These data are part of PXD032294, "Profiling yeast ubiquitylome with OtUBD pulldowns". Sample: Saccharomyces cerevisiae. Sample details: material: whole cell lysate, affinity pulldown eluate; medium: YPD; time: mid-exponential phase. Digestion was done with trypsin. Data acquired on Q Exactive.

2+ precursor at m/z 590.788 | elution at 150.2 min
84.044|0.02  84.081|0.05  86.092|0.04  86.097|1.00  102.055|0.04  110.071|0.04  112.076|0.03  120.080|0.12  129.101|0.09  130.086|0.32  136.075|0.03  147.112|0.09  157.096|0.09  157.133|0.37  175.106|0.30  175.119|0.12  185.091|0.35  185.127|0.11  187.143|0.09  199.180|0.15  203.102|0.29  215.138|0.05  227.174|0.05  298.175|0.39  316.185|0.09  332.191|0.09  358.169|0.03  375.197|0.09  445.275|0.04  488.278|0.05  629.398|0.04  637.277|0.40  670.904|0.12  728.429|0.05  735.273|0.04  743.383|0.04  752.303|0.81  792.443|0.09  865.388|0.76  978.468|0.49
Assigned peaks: {"175.12": "y1 +R", "375.20": "y3 +AE", "488.28": "y4 +L", "637.28": "y5 +C(+45.99)", "752.30": "y6 +D", "865.39": "y7 +L", "978.47": "y8 +L", "203.10": "b2 +TT", "316.19": "b3 +L", "358.17": "y3-NH3", "735.27": "y6-NH3", "185.09": "b2-H2O", "298.18": "b3-H2O", "175.11": "a2", "157.13": "LA-CO internal", "185.13": "LA internal", "187.14": "TL-CO internal", "199.18": "LL-CO internal", "215.14": "TL internal", "227.17": "LL internal", "84.04": "immonium E-H2O", "86.10": "immonium L/I", "102.06": "immonium E"}
Match: TTLLDC(+45.99)LAER (prob. 0.99)
Molecular formula: C48H85N13O17S2 | Theoretical neutral mass: 1179.5628 Da | Matched intensity: 82% | Backbone bonds with an ion: 7 of 9 | Measured neutral mass: 1179.561 Da | Residues whose order the peaks leave open: A8-E9